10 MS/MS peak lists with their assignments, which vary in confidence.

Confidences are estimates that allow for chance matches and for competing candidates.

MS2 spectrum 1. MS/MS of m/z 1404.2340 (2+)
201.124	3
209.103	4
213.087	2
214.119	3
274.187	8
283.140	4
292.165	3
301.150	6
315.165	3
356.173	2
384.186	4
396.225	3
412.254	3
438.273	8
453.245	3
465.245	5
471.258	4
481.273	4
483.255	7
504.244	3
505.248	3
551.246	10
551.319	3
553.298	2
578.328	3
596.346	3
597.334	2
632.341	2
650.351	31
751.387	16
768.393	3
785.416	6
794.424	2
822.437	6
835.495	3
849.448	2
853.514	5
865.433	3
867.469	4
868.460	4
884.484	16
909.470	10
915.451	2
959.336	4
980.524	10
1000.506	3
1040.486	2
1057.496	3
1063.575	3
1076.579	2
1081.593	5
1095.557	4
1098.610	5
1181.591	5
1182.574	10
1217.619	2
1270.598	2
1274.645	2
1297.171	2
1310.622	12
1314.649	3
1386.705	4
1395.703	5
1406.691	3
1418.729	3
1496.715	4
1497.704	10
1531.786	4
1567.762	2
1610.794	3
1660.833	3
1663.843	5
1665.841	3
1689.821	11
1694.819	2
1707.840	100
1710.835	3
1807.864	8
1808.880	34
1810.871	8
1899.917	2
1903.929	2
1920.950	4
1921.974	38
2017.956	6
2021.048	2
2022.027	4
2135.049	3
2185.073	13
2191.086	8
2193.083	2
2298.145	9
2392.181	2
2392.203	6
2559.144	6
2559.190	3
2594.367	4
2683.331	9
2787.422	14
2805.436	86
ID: VNSLSIGNVLTPLWESN[Deamidated]ASATPDYKK at M+2 (0.70) or VNSLSIGNVLTPLWESNASATPDYKK at M+3 (0.15)
The extra dalton could be deamidation or an isotope peak.
Measured neutral mass: 2806.453 Da (M+2 peak)
Fragment matches, assuming the first: y15 = 1707.840, precursor = 2805.436, y17 = 1921.974, y16 = 1808.880, y5 = 650.351, y6 = 751.387, b9 = 884.484, y15-H2O = 1689.821, y13 = 1497.704, y11 = 1182.574, y8 = 909.470, y9 = 980.524, y3 = 438.273, b5-H2O = 483.255, b3 = 301.150, b8 = 785.416, y7 = 822.437, y22 = 2392.203, b11 = 1098.610, b11-NH3 = 1081.593, b3-H2O = 283.140, b9-NH3 = 867.469, internal-PDYK isotope = 505.248, b8-NH3 = 768.393, internal-NSL = 315.165, internal-SL = 201.124, internal-PDYK = 504.244, b4-H2O = 396.225, b2 = 214.119, internal-YK = 292.165, y14 = 1610.794, y19 = 2135.049, b6-H2O = 596.346, y5-H2O = 632.341, y18 = 2021.048, y4 = 553.298, b6-NH3 = 597.334, internal-PD = 213.087, y17-H2O = 1903.929

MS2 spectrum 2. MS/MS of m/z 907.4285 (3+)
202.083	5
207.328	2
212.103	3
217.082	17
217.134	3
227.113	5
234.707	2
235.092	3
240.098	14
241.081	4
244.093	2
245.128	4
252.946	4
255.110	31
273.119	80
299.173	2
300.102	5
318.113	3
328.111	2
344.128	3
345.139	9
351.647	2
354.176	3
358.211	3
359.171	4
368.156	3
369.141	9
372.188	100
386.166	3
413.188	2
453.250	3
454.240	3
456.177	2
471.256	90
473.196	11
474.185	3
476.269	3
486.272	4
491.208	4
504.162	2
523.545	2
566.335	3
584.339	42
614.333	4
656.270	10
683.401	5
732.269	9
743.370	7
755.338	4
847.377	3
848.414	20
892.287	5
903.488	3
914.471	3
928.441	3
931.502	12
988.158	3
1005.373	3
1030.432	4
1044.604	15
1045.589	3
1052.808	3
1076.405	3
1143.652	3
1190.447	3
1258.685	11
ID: [Carbamyl]-GTAVVLVC[Carbamidomethyl]PMDGMEAIANPFIQQES (0.40)
Measured neutral mass: 2719.264 Da
Fragment matches: b4 = 372.188, b5 = 471.256, b3 = 273.119, b6 = 584.339, b3-H2O = 255.110, y7 = 848.414, y2-H2O = 217.082, y4-H2O = 473.196, y3-H2O = 345.139, internal-PFIQQE = 743.370, b2 = 202.083, b7 = 683.401, internal-GME-H2O = 300.102, internal-PFIQ = 486.272, internal-PFIQQ = 614.333, internal-NPF = 359.171, internal-PF = 245.128, y4 = 491.208, b4-H2O = 354.176, internal-NP = 212.103, internal-QQE-H2O = 368.156, internal-PF-CO = 217.134, internal-QQE = 386.166, y4-NH3 = 474.185, b5-H2O = 453.250, b6-H2O = 566.335, internal-PFI = 358.211, y2 = 235.092, internal-GME = 318.113, internal-PMD = 344.128, internal-IAN = 299.173

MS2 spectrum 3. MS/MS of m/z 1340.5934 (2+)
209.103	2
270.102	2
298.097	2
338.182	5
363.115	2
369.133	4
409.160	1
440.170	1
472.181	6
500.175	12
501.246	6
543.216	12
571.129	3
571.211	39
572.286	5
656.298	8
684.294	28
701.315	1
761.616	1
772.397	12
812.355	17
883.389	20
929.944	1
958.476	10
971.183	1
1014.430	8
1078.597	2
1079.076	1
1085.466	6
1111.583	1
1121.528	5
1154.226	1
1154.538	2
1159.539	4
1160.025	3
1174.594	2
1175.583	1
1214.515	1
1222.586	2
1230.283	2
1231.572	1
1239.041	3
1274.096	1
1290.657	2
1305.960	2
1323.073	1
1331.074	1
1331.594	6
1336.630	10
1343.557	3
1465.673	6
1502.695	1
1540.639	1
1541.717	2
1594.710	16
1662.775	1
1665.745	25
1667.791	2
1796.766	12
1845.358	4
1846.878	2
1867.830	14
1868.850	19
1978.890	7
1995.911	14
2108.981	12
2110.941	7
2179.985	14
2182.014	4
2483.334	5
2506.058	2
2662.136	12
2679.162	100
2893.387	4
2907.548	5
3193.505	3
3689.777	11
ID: AMC[Carbamidomethyl]HAIQAMAEENTYWSLAYYR at M+1 (0.99)
Modified residues: carbamidomethylation on C3
Chemical formula: C118H171N31O35S3
Monoisotopic mass: 2678.1716 Da
Backbone bonds with an ion: 18 of 21
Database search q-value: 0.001
Measured neutral mass: 2679.172 Da (M+1 peak)
Fragment matches: precursor = 2679.162, b5 = 571.211, b6 = 684.294, y13 = 1665.745, b8 = 883.389, b7 = 812.355, y12 = 1594.710, y18 = 2179.985, y15 = 1867.830, y16 = 1995.911, y6 = 772.397, y14 = 1796.766, y17 = 2108.981, b4 = 500.175, a5 = 543.216, y7 = 958.476, y10 = 1336.630, b9 = 1014.430, a6 = 656.298, y16-NH3 = 1978.890, b10 = 1085.466, y11 = 1465.673, y3 = 501.246, precursor-NH3^2+ = 1331.594, a4 = 472.181, y8 = 1121.528, y4 = 572.286, y2 = 338.182, internal-C[Carbamidomethyl]HA = 369.133, y20^2+ = 1239.041, b12 = 1343.557, y9 = 1222.586, internal-C[Carbamidomethyl]H = 298.097, b3 = 363.115, internal-HA = 209.103, internal-C[Carbamidomethyl]H-CO = 270.102, precursor-H2O^2+ = 1331.074, b11 = 1214.515, b14-H2O = 1540.639

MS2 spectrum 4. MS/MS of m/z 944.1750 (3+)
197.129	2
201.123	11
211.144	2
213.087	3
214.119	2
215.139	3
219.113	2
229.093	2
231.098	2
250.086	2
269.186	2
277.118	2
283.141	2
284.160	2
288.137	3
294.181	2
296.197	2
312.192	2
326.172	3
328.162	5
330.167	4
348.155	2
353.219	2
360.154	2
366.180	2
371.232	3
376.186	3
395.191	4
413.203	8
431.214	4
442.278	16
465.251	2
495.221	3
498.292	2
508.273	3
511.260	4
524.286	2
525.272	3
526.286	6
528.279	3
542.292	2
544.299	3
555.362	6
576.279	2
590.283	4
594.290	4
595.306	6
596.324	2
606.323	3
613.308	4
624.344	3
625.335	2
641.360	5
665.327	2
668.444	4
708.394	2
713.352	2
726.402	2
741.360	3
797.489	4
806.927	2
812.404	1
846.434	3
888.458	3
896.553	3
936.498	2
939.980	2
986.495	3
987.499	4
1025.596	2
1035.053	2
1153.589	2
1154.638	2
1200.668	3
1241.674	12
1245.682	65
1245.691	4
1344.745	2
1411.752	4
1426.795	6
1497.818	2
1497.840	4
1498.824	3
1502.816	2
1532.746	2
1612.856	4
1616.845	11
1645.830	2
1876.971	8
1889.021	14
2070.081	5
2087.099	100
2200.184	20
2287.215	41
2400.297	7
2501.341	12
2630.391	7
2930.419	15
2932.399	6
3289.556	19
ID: SLETLSLPLTYDAGKSEEVEILPLGR (0.99)
Modified residues: none
Chemical formula: C126H208N30O43
Monoisotopic mass: 2829.5012 Da
Backbone bonds with an ion: 19 of 25
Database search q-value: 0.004
Measured neutral mass: 2829.503 Da
Peptide ends: one end was not made by the enzyme
Fragment matches: y19 = 2087.099, y21 = 2287.215, y20 = 2200.184, y4 = 442.278, y23 = 2501.341, y11 = 1241.674, b2 = 201.123, b4-H2O = 413.203, y17 = 1876.971, y22 = 2400.297, y24 = 2630.391, y13 = 1426.795, b5-H2O = 526.286, y5 = 555.362, y19-NH3 = 2070.081, y7 = 797.489, b4 = 431.214, y15 = 1612.856, b3 = 330.167, y6 = 668.444, internal-PLTYD = 590.283, y8 = 896.553, b5 = 544.299, internal-ET-H2O = 213.087, y14 isotope = 1498.824, y16^2+ = 888.458, y22^2+ = 1200.668, internal-TL = 215.139, internal-TL-H2O = 197.129, internal-LP = 211.144, y19-H2O^2+ = 1035.053, internal-PLT = 312.192, b7-H2O = 726.402, y9 = 1025.596, y14 = 1497.818, y10 = 1154.638, y15^2+ = 806.927, internal-ET = 231.098, internal-PLT-H2O = 294.181

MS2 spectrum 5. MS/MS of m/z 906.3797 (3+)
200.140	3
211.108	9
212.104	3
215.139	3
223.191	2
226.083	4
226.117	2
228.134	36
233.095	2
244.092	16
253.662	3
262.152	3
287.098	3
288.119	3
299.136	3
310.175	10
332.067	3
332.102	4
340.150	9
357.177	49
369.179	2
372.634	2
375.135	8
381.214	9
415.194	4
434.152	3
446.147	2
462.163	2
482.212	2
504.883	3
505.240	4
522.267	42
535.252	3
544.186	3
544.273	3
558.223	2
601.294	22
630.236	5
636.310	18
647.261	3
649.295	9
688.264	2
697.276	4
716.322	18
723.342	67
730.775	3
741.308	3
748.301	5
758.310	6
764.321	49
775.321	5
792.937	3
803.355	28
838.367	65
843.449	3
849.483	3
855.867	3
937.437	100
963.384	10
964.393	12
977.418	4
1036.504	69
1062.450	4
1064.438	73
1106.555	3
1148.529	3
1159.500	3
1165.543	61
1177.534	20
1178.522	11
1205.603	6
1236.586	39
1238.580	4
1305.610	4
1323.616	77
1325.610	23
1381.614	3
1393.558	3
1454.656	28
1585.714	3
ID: KNGDYADPSNC[Carbamidomethyl]NGFITC[Carbamidomethyl]SN[Deamidated]GYAYK (0.99)
Modified residues: carbamidomethylation on C11, carbamidomethylation on C17 and deamidation on N19
Chemical formula: C115H165N31O42S2
Monoisotopic mass: 2716.1170 Da
Backbone bonds with an ion: 15 of 23
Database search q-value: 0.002
Measured neutral mass: 2716.117 Da
Fragment matches: y9 = 1064.438, b7 = 764.321, y7 = 803.355, y5 = 601.294, y10 = 1177.534, y6 = 716.322, y8 isotope = 964.393, y8 = 963.384, y2 = 310.175, y3 = 381.214, b6 = 649.295, b4 = 415.194, b13^2+ = 697.276, internal-C[Carbamidomethyl]NG = 332.102, y17^2+ = 977.418, b10 = 1062.450, internal-PSN = 299.136, y10-H2O = 1159.500, y12 = 1381.614, y4 = 544.273, b13 = 1393.558, internal-NGD = 287.098, b13-H2O^2+ = 688.264, internal-NC[Carbamidomethyl]NG = 446.147, b2-NH3 = 226.117

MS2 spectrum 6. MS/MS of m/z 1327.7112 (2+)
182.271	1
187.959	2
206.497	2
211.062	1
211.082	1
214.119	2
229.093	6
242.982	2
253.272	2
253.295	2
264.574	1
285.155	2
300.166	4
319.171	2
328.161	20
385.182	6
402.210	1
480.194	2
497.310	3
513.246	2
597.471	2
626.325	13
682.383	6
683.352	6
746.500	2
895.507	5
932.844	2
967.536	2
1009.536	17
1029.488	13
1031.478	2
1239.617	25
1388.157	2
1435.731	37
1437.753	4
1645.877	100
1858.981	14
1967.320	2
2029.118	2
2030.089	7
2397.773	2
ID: [Carbamyl]-ANVGQIGINVPIPVPLPMFSFTGSR (0.90)
Modified residues: carbamylation on the N-terminus
Chemical formula: C121H192N32O33S
Monoisotopic mass: 2653.4050 Da
Backbone bonds with an ion: 12 of 24
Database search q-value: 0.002
Measured neutral mass: 2653.408 Da
Fragment matches: y15 = 1645.877, y13 = 1435.731, y11 = 1239.617, b3 = 328.161, b10 = 1009.536, y17 = 1858.981, y9 = 1029.488, b6 = 626.325, b7 = 683.352, b2 = 229.093, b4 = 385.182, a3 = 300.166, b5 = 513.246, internal-VGQ = 285.155, y19 = 2029.118, y3 = 319.171, internal-NV = 214.119, y4-H2O = 402.210, b2-H2O = 211.082

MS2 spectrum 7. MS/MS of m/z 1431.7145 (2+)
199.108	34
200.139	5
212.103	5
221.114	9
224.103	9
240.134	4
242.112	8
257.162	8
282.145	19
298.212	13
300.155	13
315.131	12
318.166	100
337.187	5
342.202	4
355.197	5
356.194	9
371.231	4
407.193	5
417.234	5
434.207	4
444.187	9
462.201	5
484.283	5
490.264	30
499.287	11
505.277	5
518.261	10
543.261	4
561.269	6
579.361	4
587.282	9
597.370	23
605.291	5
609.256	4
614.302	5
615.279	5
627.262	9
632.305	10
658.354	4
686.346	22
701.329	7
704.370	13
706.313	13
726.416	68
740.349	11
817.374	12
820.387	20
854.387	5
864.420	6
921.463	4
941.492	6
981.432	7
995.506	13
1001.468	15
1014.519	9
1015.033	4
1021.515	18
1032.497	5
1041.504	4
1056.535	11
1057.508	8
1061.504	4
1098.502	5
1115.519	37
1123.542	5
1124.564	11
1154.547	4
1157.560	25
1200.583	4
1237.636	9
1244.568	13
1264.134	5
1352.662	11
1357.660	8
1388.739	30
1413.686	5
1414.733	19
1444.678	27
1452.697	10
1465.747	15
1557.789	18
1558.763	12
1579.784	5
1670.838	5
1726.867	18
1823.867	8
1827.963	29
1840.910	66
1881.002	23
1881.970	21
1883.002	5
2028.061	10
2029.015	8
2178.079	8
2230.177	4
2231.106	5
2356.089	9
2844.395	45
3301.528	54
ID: ENAFVASDFPLILSLENHC[Carbamidomethyl]TISQQK at M+1 (0.99)
Modified residues: carbamidomethylation on C19
Chemical formula: C126H197N33O41S
Monoisotopic mass: 2860.4065 Da
Backbone bonds with an ion: 15 of 24
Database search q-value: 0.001
Measured neutral mass: 2861.414 Da (M+1 peak)
Fragment matches: y9 = 1115.519, y4 = 490.264, y12 = 1444.678, y16 = 1881.002, y13 = 1557.789, y8 = 1001.468, y10 = 1244.568, b3 = 315.131, b6 = 632.305, y17 = 2028.061, y17^2+ = 1014.519, b4-H2O = 444.187, y11 = 1357.660, y2-H2O = 257.162, b9 = 981.432, b7-H2O = 701.329, b5 = 561.269, y7 = 864.420, y14 = 1670.838, b6-H2O = 614.302, b6-NH3 = 615.279, y9-NH3 = 1098.502, b4 = 462.201, b5-H2O = 543.261, a4 = 434.207

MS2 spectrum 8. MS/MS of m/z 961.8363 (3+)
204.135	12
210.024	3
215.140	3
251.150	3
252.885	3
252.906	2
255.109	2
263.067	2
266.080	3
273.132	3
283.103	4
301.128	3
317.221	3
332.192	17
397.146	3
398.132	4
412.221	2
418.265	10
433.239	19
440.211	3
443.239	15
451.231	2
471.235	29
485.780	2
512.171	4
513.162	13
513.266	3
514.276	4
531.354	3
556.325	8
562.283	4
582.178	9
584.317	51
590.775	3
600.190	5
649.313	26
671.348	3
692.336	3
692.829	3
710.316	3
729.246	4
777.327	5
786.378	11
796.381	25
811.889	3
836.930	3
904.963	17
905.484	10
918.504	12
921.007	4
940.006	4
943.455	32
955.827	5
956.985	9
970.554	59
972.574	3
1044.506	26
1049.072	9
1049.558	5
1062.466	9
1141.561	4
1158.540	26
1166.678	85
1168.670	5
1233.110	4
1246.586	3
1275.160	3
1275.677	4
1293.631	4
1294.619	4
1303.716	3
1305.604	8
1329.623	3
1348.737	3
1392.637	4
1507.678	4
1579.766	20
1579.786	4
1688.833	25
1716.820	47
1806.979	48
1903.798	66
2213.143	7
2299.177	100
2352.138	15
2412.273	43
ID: GIYHISDWAHITNAHPVPGEGVITGLK at M+1 (0.99)
Modified residues: none
Chemical formula: C132H200N36O37
Monoisotopic mass: 2881.4875 Da
Backbone bonds with an ion: 13 of 26
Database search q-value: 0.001
Measured neutral mass: 2882.487 Da (M+1 peak)
Fragment matches: y22 = 2299.177, y12 = 1166.678, y10 = 970.554, b5 = 584.317, b15 = 1716.820, y23 = 2412.273, b4 = 471.235, a15 = 1688.833, b14 = 1579.766, b22 = 2352.138, a4 = 443.239, b7 = 786.378, y4 = 418.265, y20^2+ = 1049.072, b17^2+ = 956.985, a5 = 556.325, precursor-NH3^3+ = 955.827, y22-NH3^2+ = 1141.561, b23^2+ = 1233.110, b11 = 1293.631, y3 = 317.221, y13 = 1303.716, internal-IT = 215.140, y5 = 531.354, internal-HI = 251.150, internal-PGEGV = 440.211, y24^2+ = 1275.160, internal-YH = 301.128, internal-YH-CO = 273.132, b10^2+ = 590.775, b6 = 671.348, y10^2+ = 485.780

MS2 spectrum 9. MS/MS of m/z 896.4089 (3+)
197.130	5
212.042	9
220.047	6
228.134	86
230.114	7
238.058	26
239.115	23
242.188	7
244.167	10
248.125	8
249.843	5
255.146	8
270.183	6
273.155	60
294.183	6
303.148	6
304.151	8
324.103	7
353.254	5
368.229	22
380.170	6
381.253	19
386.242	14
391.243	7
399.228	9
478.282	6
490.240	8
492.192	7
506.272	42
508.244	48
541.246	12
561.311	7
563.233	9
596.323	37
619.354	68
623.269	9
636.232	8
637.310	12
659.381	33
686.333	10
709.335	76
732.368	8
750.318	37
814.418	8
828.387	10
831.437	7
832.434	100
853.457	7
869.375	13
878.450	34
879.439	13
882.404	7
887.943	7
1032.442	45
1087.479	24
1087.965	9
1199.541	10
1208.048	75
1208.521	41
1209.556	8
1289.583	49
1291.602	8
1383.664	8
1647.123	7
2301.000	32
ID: SK[Carbamidomethyl]LESTTVNDHESGIYC[Carbamidomethyl]PAC[Carbamidomethyl]YAK (0.30) or [Carbamidomethyl]-SKLESTTVNDHESGIYC[Carbamidomethyl]PAC[Carbamidomethyl]YAK (0.05)
These differ only in where the modification sits.
Measured neutral mass: 2686.205 Da
Fragment matches, assuming the first: y6 = 709.335, y21^2+ = 1208.048, b2 = 273.155, y11 = 1289.583, y8 = 1032.442, b3-H2O = 368.229, b3 = 386.242, y7 = 869.375, y4 = 541.246, b15^2+ = 828.387, b6-NH3 = 686.333, y21-NH3^2+ = 1199.541, internal-PAC[Carbamidomethyl]YA = 563.233, y22-H2O^2+ = 1291.602, b2-H2O = 255.146, internal-YC[Carbamidomethyl]PA = 492.192

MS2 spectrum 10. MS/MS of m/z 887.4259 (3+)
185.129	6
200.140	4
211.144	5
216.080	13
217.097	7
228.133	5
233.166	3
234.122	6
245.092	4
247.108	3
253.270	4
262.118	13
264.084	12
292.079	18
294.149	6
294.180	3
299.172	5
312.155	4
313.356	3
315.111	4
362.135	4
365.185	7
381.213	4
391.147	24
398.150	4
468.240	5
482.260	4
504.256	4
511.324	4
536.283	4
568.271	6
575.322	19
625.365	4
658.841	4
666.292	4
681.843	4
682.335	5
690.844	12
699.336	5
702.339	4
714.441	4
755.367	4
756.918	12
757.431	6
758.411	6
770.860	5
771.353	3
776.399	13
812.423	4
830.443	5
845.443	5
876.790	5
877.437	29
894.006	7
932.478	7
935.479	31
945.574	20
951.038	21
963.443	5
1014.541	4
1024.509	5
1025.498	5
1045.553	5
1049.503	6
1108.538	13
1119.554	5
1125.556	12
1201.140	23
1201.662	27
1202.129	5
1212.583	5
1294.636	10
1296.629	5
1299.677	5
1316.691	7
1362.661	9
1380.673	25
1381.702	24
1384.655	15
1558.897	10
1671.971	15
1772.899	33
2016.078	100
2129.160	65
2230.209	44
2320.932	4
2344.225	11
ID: AINPESGFFGVC[Carbamidomethyl]PGTTFTSNPIAM[Oxidation]K at M+1 (0.99)
Modified residues: carbamidomethylation on C12 and oxidation on M24
Chemical formula: C118H179N29O37S2
Monoisotopic mass: 2658.2458 Da
Backbone bonds with an ion: 13 of 24
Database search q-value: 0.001
Measured neutral mass: 2659.256 Da (M+1 peak)
Fragment matches: y8 = 877.437, y13 = 1380.673, y5 = 575.322, y7 = 776.399, y10-NH3 = 1108.538, y10 = 1125.556, y13^2+ = 690.844, y24^2+ = 1294.636, y13-H2O = 1362.661, y13-CH4SO = 1316.691, y3 = 365.185, y2 = 294.149, b2 = 185.129, b3 = 299.172, b11 = 1119.554, y9 = 1024.509, b9 = 963.443, y14^2+ = 770.860, y13-NH3^2+ = 682.335, y5-CH4SO = 511.324, internal-C[Carbamidomethyl]PG = 315.111, y9-NH3^2+ = 504.256, y13-H2O^2+ = 681.843, y6-CH4SO = 625.365, y13-CH4SO^2+ = 658.841

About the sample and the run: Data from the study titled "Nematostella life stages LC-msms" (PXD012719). Sample origin: Nematostella vectensis. Digestion: trypsin. The data come from Q Exactive. Processing: isotope clusters collapsed and converted to charge 1; other peaks left as measured.